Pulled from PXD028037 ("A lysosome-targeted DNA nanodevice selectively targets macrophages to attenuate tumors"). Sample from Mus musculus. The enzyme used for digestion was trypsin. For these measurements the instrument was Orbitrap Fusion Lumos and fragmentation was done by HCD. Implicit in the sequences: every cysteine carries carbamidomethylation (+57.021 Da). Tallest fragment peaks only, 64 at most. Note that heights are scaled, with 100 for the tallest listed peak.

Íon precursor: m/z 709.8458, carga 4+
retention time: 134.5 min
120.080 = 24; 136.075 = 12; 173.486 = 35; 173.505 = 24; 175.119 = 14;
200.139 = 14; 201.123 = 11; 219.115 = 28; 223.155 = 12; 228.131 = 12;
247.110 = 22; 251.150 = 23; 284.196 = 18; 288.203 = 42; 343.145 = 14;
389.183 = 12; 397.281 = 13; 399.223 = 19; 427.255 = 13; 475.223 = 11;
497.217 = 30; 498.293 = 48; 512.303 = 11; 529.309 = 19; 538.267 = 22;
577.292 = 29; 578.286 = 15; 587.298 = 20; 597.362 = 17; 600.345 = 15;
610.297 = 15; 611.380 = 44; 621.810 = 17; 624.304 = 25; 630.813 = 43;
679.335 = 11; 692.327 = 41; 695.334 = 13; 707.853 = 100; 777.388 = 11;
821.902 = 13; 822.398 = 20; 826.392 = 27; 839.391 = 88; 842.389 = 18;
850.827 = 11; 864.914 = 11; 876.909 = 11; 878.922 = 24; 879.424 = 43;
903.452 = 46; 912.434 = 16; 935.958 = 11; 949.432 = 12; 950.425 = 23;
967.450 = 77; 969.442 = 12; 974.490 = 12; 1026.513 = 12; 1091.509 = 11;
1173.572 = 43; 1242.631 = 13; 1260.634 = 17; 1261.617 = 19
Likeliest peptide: HLLSEVEHEVSPGPMNIQFDSSDLR
Match confidence: very high
Runners-up: none close
Theoretical neutral mass: 2835.3498 Da; Precursor error: +1.5 ppm; Explained intensity: 51%; Bond coverage: 13 of 24; Species: Mus musculus; Order not fixed by the main ion series: H1-L2, L3-V10, P14-M15, S21-D23
What each peak is: b13++ 707.853, y7 839.391, y8 967.450, b16++ M+1 879.424, b11++ 630.813, y2 288.203, y6 692.327, int PGPMN 497.217, y5 577.292, F immonium 120.080, b16++ 878.922, b2 251.150, y8-NH3 950.425, b10++ 587.298, b15++ M+1 822.398, b11 1260.634, b11-H2O++ 621.810, b10-H2O++ 578.286, int PMN 343.145, y1 175.119, b15++ 821.902, y8-H2O 949.432, a2 223.155, y8-H2O++ 475.223, b12++ 679.335, int LS 201.123